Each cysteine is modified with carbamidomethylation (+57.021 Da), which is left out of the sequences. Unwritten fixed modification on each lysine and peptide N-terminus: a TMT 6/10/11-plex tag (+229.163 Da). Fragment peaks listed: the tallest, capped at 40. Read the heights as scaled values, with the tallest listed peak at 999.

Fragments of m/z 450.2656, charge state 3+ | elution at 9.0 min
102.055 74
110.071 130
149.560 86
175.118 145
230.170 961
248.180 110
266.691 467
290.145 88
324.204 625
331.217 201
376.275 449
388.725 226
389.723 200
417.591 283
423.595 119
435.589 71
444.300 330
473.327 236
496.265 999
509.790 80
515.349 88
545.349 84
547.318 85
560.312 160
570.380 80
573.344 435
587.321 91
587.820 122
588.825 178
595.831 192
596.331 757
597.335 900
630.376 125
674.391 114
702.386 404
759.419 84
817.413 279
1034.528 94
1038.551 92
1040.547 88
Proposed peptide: TIEEDRK (confidence 99%)
Elemental formula: C52[13C]8H103N13[15N]2O19
Monoisotopic mass: 1347.7764 Da
Share of listed intensity explained: 49%
Taxon: Chaetomium thermophilum
Precursor neutral mass: 1347.775 Da
Ions assigned:
* 376.275 = y1
* 266.691 = y2++
* 324.204 = y3++
* 388.725 = y4++
* 509.790 = y6++
* 331.217 = b1
* 444.300 = b2
* 573.344 = b3
* 702.386 = b4
* 817.413 = b5
* 515.349 = y2-NH3
* 630.376 = y3-NH3
* 759.419 = y4-NH3
* 545.349 = a3
* 674.391 = a4
* 102.055 = imm E
* 230.170 = tag ion

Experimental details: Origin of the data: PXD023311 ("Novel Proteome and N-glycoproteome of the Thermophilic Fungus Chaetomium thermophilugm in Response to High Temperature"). Species: Thermochaetoides thermophila. Sample details: strain: CGMCC 3.17990; material: mycelium; medium: CCM medium; time: 3 days growth; temperature: 30, 50 and 55 °C mixed in one TMT set; fraction: 5. Cleaved with trypsin. Instrument: Q Exactive Plus; fragmentation: HCD.